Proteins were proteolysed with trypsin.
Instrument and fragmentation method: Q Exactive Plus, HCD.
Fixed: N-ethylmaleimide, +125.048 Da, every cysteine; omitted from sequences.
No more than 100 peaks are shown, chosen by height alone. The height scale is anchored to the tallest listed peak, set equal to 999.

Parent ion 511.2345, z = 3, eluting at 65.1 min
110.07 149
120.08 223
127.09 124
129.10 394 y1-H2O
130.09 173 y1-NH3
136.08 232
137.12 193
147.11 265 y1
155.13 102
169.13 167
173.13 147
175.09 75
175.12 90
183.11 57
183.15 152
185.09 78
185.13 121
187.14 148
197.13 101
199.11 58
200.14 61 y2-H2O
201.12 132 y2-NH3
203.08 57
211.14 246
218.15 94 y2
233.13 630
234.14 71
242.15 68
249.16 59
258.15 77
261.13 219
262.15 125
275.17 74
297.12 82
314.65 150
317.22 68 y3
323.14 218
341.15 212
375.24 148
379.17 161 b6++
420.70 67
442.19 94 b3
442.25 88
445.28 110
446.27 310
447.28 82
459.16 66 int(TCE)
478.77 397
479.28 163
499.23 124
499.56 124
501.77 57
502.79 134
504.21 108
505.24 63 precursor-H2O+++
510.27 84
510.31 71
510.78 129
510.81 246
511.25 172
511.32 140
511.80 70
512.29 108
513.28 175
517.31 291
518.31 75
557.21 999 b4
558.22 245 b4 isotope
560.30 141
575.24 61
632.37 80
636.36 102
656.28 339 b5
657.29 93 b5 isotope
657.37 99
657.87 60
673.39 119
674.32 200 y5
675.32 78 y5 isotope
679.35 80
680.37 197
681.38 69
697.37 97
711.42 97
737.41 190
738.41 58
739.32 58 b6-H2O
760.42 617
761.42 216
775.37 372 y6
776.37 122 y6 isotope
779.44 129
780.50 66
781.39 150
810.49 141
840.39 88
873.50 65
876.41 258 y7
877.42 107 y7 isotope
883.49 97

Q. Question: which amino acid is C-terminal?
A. Lysine (K).

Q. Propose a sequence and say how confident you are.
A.
  RGCDVTTCEVAK 0.99

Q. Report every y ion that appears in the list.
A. y1, y2, y3, y5, y6 and y7.

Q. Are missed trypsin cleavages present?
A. 1, namely after R1.

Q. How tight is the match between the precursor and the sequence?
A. Theoretical m/z = 511.2342, thus error = +0.7 ppm.